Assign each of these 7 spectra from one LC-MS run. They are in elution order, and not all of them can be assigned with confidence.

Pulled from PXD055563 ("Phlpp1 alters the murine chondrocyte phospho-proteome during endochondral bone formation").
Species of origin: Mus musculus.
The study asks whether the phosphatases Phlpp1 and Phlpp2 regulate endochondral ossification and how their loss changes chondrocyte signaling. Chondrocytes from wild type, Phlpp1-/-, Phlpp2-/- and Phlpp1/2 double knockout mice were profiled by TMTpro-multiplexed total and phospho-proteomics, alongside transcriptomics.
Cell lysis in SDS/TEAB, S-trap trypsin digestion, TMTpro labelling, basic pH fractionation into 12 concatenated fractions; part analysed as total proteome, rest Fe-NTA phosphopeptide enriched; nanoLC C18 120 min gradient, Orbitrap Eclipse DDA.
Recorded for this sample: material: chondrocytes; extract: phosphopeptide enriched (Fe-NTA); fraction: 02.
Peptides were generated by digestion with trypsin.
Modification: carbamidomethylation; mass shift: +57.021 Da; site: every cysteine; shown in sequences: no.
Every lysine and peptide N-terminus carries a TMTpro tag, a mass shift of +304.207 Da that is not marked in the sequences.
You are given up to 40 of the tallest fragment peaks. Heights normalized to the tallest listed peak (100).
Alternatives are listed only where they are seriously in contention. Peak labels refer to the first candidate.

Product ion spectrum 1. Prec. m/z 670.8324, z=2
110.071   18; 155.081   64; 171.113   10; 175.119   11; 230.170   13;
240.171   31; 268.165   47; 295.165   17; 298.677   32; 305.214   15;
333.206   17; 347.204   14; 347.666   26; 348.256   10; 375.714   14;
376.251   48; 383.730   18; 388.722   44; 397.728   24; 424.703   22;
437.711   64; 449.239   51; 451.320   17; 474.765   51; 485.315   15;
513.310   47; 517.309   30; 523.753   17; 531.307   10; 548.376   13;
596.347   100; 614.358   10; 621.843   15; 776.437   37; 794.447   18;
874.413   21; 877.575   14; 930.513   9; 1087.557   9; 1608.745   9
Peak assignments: 295.17 -> y(2), 449.24 -> y(4), 376.25 -> b(1), 513.31 -> b(2), 523.75 -> b(7) 2+, 596.35 -> b(3)-H3PO4, 347.20 -> b(4)-H3PO4 2+, 794.45 -> b(5)-H3PO4, 874.41 -> b(5)-H2O, 397.73 -> b(5)-H3PO4 2+, 437.71 -> b(5)-H2O 2+, 474.77 -> b(7)-H3PO4 2+, 531.31 -> b(8)-H3PO4 2+, 348.26 -> a(1), 485.32 -> a(2), 621.84 -> p-H3PO4 2+, 155.08 -> PG internal, 171.11 -> GI internal, 268.17 -> PGI internal, 110.07 -> H immonium, 305.21 -> cleaved tag
Candidates, best first:
1. AHT(ph)PTPGIY, 0.95

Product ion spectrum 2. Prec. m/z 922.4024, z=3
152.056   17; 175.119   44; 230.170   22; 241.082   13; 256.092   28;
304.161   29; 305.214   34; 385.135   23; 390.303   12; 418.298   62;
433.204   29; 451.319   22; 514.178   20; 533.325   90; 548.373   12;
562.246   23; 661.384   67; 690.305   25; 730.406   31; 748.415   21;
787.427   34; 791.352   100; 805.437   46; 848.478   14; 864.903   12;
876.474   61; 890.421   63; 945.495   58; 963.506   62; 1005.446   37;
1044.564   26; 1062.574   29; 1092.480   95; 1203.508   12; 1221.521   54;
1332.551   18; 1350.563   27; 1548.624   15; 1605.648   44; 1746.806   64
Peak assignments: 175.12 -> y(1), 304.16 -> y(2), 433.20 -> y(3), 562.25 -> y(4), 690.31 -> y(5), 791.35 -> y(6), 890.42 -> y(7), 1005.45 -> y(8), 1092.48 -> y(9), 1221.52 -> y(10), 1350.56 -> y(11), 418.30 -> b(1), 533.33 -> b(2), 661.38 -> b(3), 1203.51 -> y(10)-H2O, 1332.55 -> y(11)-H2O, 1548.62 -> y(13)-H2O, 1605.65 -> y(14)-H2O, 730.41 -> b(4)-H3PO4, 787.43 -> b(5)-H3PO4, 945.50 -> b(7)-H3PO4, 1044.56 -> b(8)-H3PO4, 390.30 -> a(1), 305.21 -> cleaved tag
Candidates, best first:
1. LN(deam)QS(ph)GASVGTDEESDVTQEEER, 0.90

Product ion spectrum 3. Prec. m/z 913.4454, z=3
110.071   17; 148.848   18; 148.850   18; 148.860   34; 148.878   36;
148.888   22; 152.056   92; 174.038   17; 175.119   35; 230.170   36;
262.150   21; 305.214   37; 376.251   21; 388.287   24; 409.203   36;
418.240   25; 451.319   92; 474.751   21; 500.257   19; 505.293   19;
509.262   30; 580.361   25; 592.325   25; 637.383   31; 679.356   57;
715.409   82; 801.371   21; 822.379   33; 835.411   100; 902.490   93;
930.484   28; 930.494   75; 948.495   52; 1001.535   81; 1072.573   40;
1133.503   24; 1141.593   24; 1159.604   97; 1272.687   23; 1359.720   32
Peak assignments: 175.12 -> y(1), 262.15 -> y(2), 418.24 -> y(4), 715.41 -> y(7), 930.49 -> y(9), 1001.54 -> y(10), 1072.57 -> y(11), 1159.60 -> y(12), 1272.69 -> y(13), 1359.72 -> y(14), 376.25 -> b(1), 505.29 -> b(2), 592.33 -> b(3), 679.36 -> b(4), 1133.50 -> b(8), 1141.59 -> y(12)-H2O, 835.41 -> b(6)-H3PO4, 948.50 -> b(7)-H3PO4, 305.21 -> cleaved tag
Candidates, best first:
1. AESSS(ph)SISSSASLSAANTPTVGVSR as its M+1 isotope, 0.60
2. AESSSS(ph)ISSSASLSAANTPTVGVSR as its M+1 isotope, 0.35

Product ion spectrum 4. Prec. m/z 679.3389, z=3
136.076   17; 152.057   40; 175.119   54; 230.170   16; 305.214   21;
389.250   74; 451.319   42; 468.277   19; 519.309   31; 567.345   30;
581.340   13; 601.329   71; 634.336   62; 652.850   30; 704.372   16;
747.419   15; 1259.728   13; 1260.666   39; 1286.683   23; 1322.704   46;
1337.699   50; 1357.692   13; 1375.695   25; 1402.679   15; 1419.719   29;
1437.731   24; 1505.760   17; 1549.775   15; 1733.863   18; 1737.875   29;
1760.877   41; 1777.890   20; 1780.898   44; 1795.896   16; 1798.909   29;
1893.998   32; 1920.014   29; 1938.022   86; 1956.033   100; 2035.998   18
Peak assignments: 175.12 -> y(1), 389.25 -> y(3), 601.33 -> y(5), 1402.68 -> y(11), 519.31 -> b(2), 634.34 -> b(3), 747.42 -> b(4), 652.85 -> y(11)-H3PO4 2+, 1419.72 -> y(12)-H3PO4, 1337.70 -> b(9)-H3PO4, 1549.78 -> b(11)-H3PO4, 2036.00 -> p, 136.08 -> Y immonium, 305.21 -> cleaved tag
Candidates, best first:
1. VDN(deam)LT(ph)YRTSPDTLR, 0.40
2. anything else, 0.60

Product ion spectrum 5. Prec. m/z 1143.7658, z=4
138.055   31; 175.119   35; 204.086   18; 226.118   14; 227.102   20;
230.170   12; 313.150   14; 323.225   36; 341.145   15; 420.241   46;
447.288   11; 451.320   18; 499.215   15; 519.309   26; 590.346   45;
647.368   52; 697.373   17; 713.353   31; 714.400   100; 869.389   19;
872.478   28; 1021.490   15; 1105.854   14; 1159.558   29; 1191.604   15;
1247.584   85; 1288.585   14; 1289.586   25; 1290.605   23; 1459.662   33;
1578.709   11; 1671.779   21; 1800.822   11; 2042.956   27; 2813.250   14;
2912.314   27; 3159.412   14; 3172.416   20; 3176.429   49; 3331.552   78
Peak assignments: 175.12 -> y(1), 713.35 -> y(11) 2+, 420.24 -> b(1), 647.37 -> b(3)
Candidates, best first:
1. DLNYCFSGMSDHRYGDGGSTFQSTTGHCVHMRGLPYR as its M+1 isotope, 0.60
2. anything else, 0.40

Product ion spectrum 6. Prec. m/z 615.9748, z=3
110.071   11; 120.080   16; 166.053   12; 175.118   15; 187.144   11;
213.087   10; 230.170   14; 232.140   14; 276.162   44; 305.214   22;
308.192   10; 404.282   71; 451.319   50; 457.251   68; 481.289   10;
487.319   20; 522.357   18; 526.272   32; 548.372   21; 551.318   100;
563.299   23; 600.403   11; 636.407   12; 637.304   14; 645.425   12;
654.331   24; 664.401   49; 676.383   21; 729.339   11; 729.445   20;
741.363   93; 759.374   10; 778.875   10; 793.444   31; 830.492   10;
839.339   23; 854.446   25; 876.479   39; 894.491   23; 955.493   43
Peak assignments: 175.12 -> y(1), 232.14 -> y(2), 457.25 -> y(4), 839.34 -> y(7), 404.28 -> b(1), 551.32 -> b(2), 664.40 -> b(3), 793.44 -> b(4), 894.49 -> b(5), 526.27 -> y(5)-H3PO4, 654.33 -> y(6)-H3PO4, 741.36 -> y(7)-H3PO4, 854.45 -> y(8)-H3PO4, 955.49 -> y(9)-H3PO4, 487.32 -> b(2)-CH4SO, 600.40 -> b(3)-CH4SO, 729.45 -> b(4)-CH4SO, 830.49 -> b(5)-CH4SO, 876.48 -> b(5)-H2O, 636.41 -> a(3), 305.21 -> cleaved tag
Candidates, best first:
1. VM(ox)LETLSQS(ph)PQGR, 0.99

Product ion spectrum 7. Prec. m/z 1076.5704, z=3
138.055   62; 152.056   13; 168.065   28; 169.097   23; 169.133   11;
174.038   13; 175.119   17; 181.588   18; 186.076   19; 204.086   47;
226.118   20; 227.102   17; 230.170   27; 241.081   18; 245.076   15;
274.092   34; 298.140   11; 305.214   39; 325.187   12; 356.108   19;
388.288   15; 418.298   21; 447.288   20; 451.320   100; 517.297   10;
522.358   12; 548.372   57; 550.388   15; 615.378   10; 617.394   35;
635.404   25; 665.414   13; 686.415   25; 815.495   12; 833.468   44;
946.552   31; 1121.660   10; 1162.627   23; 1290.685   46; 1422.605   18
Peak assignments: 451.32 -> y(1), 548.37 -> y(2), 418.30 -> b(1), 833.47 -> b(5), 946.55 -> b(6), 1162.63 -> b(8), 1290.69 -> b(9), 617.39 -> y(3)-H3PO4, 815.50 -> y(5)-H3PO4, 325.19 -> VPQ internal, 305.21 -> cleaved tag
Candidates, best first:
1. LTQADISEQPAMTTVVPQVPTS(ph)PK as its M+1 isotope, 0.50
2. LTQADISEQPAMTTVVPQVPT(ph)SPK as its M+1 isotope, 0.25
3. LTQADISEQPAMTT(ph)VVPQVPTSPK as its M+1 isotope, 0.05
4. anything else, 0.20